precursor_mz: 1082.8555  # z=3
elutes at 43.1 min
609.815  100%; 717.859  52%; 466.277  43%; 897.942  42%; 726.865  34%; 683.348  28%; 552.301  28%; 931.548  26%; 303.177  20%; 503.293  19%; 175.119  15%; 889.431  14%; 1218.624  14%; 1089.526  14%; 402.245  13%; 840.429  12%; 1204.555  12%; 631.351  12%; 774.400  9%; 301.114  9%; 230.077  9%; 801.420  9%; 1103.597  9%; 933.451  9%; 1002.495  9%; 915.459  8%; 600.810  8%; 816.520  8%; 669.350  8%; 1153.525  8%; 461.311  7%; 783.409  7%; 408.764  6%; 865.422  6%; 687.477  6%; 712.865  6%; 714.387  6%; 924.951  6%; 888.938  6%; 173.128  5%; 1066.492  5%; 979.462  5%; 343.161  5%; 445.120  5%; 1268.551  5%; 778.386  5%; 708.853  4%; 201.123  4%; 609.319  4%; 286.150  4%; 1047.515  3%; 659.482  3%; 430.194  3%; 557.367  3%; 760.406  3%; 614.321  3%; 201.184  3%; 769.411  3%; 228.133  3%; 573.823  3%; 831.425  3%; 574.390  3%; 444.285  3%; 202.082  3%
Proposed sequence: (+304.21)-RLLEDGDDFSLNDALDSSNSM(+15.99)QTVQR - confident
Error: +1.0 ppm; Share of listed intensity explained: 93%; Cleavages seen: 23 of 25; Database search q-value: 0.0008; Precursor neutral mass: 3245.545 Da; Order not shown by the fragments: G6-D7, A14-L15
Matched peaks: 175.119: y1+; 303.177: y2+; 402.245: y3+; 503.293: y4+; 631.351: y5+; 778.386: y6+; 865.422: y7+; 979.462: y8+; 1066.492: y9+; 1153.525: y10+; 1268.551: y11+; 461.311: b1+; 574.390: b2+; 687.477: b3+; 816.520: b4+; 408.764: b4++; 931.548: b5+; 466.277: b5++; 1103.597: b7+; 552.301: b7++; 1218.624: b8+; 609.815: b8++; 683.348: b9++; 726.865: b10++; 783.409: b11++; 840.429: b12++; 897.942: b13++; 1047.515: b16++; 286.150: y2-NH3+; 614.321: y5-NH3+; 714.387: y6-CH4SO+; 801.420: y7-CH4SO+; 915.459: y8-CH4SO+; 1002.495: y9-CH4SO+; 1089.526: y10-CH4SO+; 1204.555: y11-CH4SO+; 557.367: b2-NH3+; 600.810: b8-H2O++; 717.859: b10-H2O++; 774.400: b11-H2O++; 831.425: b12-H2O++; 888.938: b13-H2O++; 889.431: b13-NH3++; 924.951: b14-NH3++; 659.482: a3+; 173.128: SL-CO internal; 201.123: SL internal; 202.082: SN internal; 228.133: LN internal; 230.077: ND internal; 301.114: NDA internal; 343.161: LND internal; 430.194: SLND internal

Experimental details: Sample source (organism): Rattus rattus. Proteolytic enzyme: trypsin. Run on LTQ Orbitrap Velos, fragmented with HCD.